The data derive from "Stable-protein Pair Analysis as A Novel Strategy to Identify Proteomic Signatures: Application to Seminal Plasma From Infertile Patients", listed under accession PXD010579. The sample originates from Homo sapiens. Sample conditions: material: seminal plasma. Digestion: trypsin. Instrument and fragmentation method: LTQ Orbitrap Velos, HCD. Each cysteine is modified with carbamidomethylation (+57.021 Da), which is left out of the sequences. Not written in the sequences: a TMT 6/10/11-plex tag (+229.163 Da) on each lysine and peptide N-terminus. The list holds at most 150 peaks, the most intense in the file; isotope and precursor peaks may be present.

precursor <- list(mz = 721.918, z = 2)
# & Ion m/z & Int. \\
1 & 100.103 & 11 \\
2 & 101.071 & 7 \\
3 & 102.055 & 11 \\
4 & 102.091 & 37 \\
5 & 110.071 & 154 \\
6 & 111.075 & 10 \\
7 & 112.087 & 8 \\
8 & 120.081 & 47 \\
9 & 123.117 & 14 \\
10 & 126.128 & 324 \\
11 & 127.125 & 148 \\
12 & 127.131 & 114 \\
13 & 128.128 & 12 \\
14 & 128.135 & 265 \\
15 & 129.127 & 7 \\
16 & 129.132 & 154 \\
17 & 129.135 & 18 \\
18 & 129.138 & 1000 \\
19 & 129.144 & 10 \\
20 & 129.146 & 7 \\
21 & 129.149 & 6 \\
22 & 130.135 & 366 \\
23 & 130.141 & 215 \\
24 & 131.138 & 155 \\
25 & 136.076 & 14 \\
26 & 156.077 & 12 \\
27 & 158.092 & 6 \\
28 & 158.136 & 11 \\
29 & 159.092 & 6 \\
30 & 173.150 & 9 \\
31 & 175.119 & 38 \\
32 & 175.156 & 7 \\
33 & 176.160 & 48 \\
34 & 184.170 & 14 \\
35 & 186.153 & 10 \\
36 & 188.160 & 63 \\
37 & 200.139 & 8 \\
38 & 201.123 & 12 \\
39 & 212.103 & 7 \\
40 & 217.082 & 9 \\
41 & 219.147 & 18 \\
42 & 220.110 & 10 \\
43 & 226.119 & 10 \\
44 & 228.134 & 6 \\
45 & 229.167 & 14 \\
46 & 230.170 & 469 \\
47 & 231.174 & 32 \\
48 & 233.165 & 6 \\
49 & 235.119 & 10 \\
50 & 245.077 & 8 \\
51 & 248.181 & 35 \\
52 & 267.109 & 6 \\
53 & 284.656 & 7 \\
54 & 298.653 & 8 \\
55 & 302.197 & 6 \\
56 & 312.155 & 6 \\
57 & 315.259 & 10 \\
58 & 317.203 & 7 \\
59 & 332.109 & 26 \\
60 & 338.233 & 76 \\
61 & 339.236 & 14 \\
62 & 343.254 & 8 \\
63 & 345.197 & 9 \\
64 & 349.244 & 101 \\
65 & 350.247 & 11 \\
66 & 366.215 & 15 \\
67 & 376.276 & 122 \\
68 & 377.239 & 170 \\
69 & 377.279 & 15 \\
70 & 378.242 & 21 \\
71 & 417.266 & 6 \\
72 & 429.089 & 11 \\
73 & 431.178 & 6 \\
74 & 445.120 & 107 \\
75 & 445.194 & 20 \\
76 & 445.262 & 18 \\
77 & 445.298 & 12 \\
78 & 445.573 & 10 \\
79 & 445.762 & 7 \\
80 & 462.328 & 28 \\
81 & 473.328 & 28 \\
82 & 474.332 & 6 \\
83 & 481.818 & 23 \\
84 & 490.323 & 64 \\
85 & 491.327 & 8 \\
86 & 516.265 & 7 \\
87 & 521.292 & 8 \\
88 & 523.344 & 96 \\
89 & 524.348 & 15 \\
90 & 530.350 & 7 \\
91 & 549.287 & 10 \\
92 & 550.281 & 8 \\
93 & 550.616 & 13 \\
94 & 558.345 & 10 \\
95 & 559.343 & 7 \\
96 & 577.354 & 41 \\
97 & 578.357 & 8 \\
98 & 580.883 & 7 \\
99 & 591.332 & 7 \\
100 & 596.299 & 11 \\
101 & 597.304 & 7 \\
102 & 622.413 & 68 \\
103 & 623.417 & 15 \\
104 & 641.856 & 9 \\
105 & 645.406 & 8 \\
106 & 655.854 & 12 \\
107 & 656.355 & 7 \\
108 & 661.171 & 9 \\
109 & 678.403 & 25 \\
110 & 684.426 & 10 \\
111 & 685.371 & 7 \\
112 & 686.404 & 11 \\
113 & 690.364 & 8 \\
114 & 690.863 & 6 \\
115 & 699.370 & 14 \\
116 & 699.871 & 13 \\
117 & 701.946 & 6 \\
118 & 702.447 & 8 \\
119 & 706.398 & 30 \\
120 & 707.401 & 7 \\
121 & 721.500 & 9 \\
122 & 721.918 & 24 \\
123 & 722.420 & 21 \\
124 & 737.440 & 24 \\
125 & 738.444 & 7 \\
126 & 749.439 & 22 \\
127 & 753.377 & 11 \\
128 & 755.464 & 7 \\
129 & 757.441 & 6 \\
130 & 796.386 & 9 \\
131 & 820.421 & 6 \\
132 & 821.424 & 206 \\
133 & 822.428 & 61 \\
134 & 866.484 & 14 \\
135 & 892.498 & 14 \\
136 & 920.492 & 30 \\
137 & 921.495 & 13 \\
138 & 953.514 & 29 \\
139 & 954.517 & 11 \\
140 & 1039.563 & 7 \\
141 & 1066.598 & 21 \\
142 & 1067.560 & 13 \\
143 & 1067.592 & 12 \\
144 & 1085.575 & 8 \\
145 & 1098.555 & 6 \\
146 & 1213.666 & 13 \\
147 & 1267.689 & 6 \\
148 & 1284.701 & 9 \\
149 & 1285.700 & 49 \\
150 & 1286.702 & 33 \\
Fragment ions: 376.276 y1 +K, 523.344 y2 +F, 622.413 y3 +V, 737.440 y4 +D, 866.484 y5 +E, 953.514 y6 +S, 1066.598 y7 +L, 377.239 b1 +F, 490.323 b2 +L, 577.354 b3 +S, 706.398 b4 +E, 821.424 b5 +D, 920.492 b6 +V, 1067.560 b7 +F, 349.244 a1, 462.328 a2, 678.403 a4, 892.498 a6, 1039.563 a7, 721.918 precursor²⁺, 332.109 internal SED, 431.178 internal SEDV, 445.194 internal LSED, 102.055 immonium E, 120.081 immonium F, 230.170 intact tag, 126.128 tag reporter, 127.125 tag reporter, 127.131 tag reporter, 128.128 tag reporter, 128.135 tag reporter, 129.127 tag reporter, 129.132 tag reporter, 129.135 tag reporter, 129.138 tag reporter, 129.144 tag reporter, 130.135 tag reporter, 130.141 tag reporter, 131.138 tag reporter, 231.174 intact tag iso1, 350.247 a1 iso1, 377.279 y1 iso1, 378.242 b1 iso1, 491.327 b2 iso1, 524.348 y2 iso1, 578.357 b3 iso1, 623.417 y3 iso1, 707.401 b4 iso1, 722.420 precursor²⁺ iso1, 738.444 y4 iso1, 822.428 b5 iso1, 921.495 b6 iso1, 954.517 y6 iso1, 1067.592 y7 iso1
Best match: FLSEDVFK 99%
Calculated mass: 1441.8223 Da; Share of listed intensity explained: 76%; Cleavages seen: 7 of 7; From protein: Aminopeptidase N (ANPEP, P15144); Organism: Homo sapiens; Peptide ends: one end was not made by the enzyme